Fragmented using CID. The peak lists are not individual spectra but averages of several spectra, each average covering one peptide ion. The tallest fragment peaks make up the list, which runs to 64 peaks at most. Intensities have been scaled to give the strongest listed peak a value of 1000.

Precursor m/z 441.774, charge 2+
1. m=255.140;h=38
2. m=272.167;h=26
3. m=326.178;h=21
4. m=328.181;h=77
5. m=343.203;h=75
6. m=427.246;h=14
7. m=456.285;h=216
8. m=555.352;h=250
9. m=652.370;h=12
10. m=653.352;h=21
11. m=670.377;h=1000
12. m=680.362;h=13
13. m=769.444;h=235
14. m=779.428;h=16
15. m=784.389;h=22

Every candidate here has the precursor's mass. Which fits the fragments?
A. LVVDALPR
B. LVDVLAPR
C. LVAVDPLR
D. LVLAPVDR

Choice B, LVDVLAPR. Matching b and y ions: 5 for A, 8 for B, 2 for C and 2 for D.

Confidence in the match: 0.99
What each peak is: 670.38 (y6), 555.35 (y5), 769.44 (y7), 456.29 (y4), 328.18 (b3), 343.20 (y3), 255.14 (y2-17), 272.17 (y2), 326.18 (y3-17), 653.35 (y6-17), 427.25 (b4), 652.37 (y6-18)